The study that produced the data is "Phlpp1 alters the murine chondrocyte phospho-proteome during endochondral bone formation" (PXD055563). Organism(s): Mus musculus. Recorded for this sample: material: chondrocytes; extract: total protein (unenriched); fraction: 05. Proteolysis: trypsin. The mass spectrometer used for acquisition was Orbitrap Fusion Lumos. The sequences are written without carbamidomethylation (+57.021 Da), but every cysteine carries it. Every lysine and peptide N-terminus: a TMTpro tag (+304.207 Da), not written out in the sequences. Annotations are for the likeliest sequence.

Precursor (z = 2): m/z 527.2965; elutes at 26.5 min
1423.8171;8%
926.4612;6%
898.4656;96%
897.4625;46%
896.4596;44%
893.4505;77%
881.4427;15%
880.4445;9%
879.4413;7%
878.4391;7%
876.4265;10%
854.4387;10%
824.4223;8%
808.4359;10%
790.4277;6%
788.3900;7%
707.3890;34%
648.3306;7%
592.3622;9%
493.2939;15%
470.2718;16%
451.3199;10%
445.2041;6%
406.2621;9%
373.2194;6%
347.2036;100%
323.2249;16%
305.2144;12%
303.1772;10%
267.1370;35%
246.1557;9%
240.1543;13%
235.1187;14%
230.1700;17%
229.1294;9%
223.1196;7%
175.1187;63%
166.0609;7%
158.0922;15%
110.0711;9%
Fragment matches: 175.1187: y1 +R, 246.1557: y2 +A, 347.2036: y3 +T, 648.3306: y6 +SVD, 406.2621: b1 +T, 493.2939: b2 +S, 592.3622: b3 +V, 707.3890: b4 +D, 808.4359: b5 +T, 158.0922: y1-NH3, 229.1294: y2-NH3, 445.2041: y4-NH3, 790.4277: b5-H2O, 305.2144: intact tag
Candidates, best first:
#1 TSVDTAR - 0.99
Mods: only the fixed ones
Elemental formula: C37[13C]7H77N11[15N]2O16
Error: -0.2 ppm
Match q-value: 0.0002
From protein: Lon protease homolog 2, peroxisomal (Lonp2, Q9DBN5)
Location: 31-37
Taxon: Mus musculus
Residues the ladder does not order: none